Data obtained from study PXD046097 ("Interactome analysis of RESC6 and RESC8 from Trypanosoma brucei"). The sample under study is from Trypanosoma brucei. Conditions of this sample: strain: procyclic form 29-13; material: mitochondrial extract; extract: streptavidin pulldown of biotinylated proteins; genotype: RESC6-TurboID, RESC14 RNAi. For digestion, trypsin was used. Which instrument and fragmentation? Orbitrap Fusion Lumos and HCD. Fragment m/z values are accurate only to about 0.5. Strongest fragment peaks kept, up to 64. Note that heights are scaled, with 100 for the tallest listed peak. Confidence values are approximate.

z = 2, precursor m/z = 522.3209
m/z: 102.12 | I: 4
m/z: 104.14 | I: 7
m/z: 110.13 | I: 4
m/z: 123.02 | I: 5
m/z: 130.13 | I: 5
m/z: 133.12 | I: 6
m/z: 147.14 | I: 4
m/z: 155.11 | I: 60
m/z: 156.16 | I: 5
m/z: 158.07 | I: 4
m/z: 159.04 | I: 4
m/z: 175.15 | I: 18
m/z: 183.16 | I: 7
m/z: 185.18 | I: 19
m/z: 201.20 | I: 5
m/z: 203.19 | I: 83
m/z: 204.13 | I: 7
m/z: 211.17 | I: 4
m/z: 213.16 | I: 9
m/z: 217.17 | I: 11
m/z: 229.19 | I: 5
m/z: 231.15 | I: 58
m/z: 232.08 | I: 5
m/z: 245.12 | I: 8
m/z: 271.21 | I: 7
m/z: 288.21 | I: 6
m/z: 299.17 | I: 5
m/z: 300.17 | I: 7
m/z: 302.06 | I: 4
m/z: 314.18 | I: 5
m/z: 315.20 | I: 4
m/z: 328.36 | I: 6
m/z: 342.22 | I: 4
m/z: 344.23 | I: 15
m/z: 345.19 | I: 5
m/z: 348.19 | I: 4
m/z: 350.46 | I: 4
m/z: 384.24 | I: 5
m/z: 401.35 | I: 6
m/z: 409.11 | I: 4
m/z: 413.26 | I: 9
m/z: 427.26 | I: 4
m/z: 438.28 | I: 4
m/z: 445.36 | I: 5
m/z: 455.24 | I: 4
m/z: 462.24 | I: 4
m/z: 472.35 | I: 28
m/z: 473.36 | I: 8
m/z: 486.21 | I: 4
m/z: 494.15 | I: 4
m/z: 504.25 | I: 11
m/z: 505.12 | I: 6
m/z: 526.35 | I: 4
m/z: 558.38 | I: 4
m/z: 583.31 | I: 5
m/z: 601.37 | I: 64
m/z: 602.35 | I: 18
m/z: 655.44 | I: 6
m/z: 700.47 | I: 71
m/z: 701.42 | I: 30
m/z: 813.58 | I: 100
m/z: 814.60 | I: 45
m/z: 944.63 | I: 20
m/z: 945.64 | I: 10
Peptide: VMLVEALLR [near certain]
Mods: none | Error: +6.1 ppm | Share of listed intensity explained: 68% | Bonds covered: 8 of 8 | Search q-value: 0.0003 | Protein: Uncharacterized protein (Tb09.160.0470, Q38FZ3) | Precursor neutral mass: 1042.627 Da | Residues the ladder does not order: none
Peak identities:
813.58,y(7)
203.19,a(2)
700.47,y(6)
601.37,y(5)
231.15,b(2)
814.60,y(7)+i
701.42,y(6)+i
472.35,y(4)
944.63,y(8)
175.15,y(1)
602.35,y(5)+i
344.23,b(3)
945.64,y(8)+i
213.16,b(2)-H2O
473.36,y(4)+i
271.21,y(2)-NH3
104.14,immonium M
288.21,y(2)
401.35,y(3)
384.24,y(3)-NH3
583.31,y(5)-H2O
158.07,y(1)-NH3